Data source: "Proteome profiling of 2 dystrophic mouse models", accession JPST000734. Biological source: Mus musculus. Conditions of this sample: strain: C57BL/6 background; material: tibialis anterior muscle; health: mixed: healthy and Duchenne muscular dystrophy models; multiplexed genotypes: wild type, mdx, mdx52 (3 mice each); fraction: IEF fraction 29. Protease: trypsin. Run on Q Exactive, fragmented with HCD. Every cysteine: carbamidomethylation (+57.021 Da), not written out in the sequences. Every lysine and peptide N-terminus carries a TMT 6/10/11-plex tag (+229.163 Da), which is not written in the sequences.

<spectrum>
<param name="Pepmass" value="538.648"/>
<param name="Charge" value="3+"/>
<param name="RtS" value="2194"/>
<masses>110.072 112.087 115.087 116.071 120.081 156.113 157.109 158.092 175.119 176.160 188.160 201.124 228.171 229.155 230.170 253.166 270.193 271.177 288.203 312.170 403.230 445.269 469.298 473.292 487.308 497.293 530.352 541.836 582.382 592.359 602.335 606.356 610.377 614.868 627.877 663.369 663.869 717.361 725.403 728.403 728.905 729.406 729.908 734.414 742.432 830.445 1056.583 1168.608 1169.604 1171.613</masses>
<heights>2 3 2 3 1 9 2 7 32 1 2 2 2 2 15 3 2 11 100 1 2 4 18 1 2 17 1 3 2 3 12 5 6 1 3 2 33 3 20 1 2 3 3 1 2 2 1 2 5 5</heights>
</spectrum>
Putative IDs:
  D[Dehydrated]GIIDKEDLR (0.85)
Molecular formula: C65[13C]8H122N16[15N]2O22; Share of listed intensity explained: 81%; Cleavages seen: 7 of 9; Measured neutral mass: 1612.922 Da
Matched peaks: 112.09 immonium R-NH3, 157.11 y1-H2O, 158.09 y1-NH3, 175.12 y1, 230.17 intact tag, 270.19 y2-H2O, 271.18 y2-NH3, 288.20 y2, 403.23 y3, 445.27 y5++, 469.30 a3, 473.29 int(DK), 487.31 int(KE), 497.29 b3, 541.84 b6++, 582.38 a4, 602.34 int(DKE), 606.36 b7++, 610.38 b4, 663.87 b8++, 717.36 int(DKED), 725.40 b5